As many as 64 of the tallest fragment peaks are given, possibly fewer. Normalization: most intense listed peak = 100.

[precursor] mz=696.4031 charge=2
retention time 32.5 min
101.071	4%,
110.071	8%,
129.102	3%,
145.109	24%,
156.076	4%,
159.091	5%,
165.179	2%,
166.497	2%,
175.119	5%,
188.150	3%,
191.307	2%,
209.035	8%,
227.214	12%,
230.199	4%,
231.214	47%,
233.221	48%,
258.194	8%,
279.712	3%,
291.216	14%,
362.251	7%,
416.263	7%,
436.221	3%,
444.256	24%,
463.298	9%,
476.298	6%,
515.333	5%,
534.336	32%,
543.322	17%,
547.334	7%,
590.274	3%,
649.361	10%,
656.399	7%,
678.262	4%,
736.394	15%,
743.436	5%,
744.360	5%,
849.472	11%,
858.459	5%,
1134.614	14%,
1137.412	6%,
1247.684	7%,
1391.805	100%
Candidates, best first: {"[+144.1021]-LGEVLSN[+0.9840]ATAK[+144.1021]": "99%"}
Modified residues: an iTRAQ 4-plex tag on the N-terminus, deamidation on N7 and an iTRAQ 4-plex tag on K11 | Error: +0.4 ppm | Explained intensity: 42% | Bonds covered: 9 of 10 | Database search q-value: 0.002 | Precursor neutral mass: 1390.792 Da
Labelled peaks: y4 = 534.336 | intact tag = 145.109 | b3 = 444.256 | b4 = 543.322 | y6 = 736.394 | y10 = 1134.614 | y1 = 291.216 | y7 = 849.472 | y5 = 649.361 | y3 = 463.298 | b1 = 258.194 | b5 = 656.399 | a3 = 416.263 | y2 = 362.251 | b7 = 858.459 | a4 = 515.333 | b6 = 743.436 | a1 = 230.199

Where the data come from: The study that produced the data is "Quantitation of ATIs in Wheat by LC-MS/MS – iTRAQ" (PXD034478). Species in the dataset: Triticum aestivum and Triticum turgidum subsp. durum. The proteins were cleaved with trypsin. MS/MS acquired on Q Exactive HF.